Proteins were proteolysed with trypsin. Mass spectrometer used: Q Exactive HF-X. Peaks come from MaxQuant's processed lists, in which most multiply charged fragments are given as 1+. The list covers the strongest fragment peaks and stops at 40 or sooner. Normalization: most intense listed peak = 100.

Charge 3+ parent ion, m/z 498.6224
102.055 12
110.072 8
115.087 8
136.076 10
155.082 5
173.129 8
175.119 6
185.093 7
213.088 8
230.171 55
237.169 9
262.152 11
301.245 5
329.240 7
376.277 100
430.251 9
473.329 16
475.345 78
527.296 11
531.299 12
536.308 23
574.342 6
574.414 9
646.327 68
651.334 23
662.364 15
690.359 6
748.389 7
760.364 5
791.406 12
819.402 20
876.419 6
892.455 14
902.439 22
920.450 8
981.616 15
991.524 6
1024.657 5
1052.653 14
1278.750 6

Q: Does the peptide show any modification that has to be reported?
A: Yes, a TMT 6/10/11-plex tag on K11.

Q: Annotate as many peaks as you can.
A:
376.277 y_1 +K[TMT6plex]
475.345 y_2 +V
574.414 y_3 +V
527.296 b_5
690.359 b_6 +Y
819.402 b_7 +E
920.450 b_8 +T
902.439 b_8-H2O
115.087 a_2
662.364 a_6
791.406 a_7
892.455 a_8
102.055 E immonium
136.076 Y immonium
230.171 whole tag

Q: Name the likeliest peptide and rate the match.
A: AALRDYETVVK[TMT6plex]
Confidence: near certain, 99%
Competing matches: -

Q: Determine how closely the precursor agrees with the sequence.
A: Error +0.1 ppm vs. calculated m/z 498.6224.

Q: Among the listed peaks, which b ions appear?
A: b5, b6, b7 and b8.

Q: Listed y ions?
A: y1, y2 and y3.